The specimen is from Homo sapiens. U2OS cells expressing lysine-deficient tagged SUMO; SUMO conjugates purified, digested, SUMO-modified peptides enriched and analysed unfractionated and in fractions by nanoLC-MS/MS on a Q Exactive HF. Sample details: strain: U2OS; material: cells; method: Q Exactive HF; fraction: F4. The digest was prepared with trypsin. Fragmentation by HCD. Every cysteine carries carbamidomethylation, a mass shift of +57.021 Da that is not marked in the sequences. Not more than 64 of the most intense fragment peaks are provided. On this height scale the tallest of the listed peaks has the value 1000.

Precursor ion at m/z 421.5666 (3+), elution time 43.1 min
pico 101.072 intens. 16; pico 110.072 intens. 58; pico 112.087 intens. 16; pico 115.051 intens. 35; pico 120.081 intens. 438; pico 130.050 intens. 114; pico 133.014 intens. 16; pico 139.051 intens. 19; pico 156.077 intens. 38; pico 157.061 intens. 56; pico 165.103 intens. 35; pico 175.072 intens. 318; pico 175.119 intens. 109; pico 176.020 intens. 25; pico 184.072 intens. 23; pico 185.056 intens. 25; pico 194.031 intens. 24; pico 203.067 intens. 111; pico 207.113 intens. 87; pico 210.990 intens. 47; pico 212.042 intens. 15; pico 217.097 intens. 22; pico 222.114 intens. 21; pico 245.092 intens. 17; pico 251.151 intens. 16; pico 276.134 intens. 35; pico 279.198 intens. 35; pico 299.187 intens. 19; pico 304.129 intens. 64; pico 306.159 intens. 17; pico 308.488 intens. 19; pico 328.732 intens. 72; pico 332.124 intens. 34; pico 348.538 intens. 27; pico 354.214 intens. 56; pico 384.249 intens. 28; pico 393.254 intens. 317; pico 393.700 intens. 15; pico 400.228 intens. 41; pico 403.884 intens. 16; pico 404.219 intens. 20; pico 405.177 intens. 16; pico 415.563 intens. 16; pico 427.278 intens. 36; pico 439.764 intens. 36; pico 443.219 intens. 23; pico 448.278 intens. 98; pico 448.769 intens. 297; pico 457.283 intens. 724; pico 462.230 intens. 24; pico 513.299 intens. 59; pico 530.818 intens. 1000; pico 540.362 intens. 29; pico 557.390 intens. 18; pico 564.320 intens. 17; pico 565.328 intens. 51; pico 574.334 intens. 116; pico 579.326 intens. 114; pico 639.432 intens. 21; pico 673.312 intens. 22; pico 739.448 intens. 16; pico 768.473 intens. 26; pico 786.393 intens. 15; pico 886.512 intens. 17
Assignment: DSFQEVILRR
Estimated probability: 70%
Other contenders: DSFQQ[Deamidated]VILRR - 20%
Neutral mass: 1261.678 Da
Fragment annotation, assuming the first:
m/z 101.072: imm Q
m/z 112.087: imm R-NH3
m/z 120.081: imm F
m/z 175.072: a2
m/z 175.119: y1
m/z 185.056: b2-H2O
m/z 203.067: b2
m/z 276.134: internal-FQ
m/z 279.198: y4^2
m/z 328.732: y5^2
m/z 332.124: b3-H2O
m/z 354.214: y8^3
m/z 384.249: y6-H2O^2
m/z 393.254: y6^2
m/z 405.177: internal-FQE
m/z 415.563: precursor-H2O^3
m/z 427.278: y3-NH3
m/z 448.278: y7-H2O^2
m/z 448.769: y7-NH3^2
m/z 457.283: y7^2
m/z 530.818: y8^2
m/z 540.362: y4-NH3
m/z 557.390: y4
m/z 565.328: y9-H2O^2
m/z 574.334: y9^2
m/z 639.432: y5-NH3
m/z 768.473: y6-NH3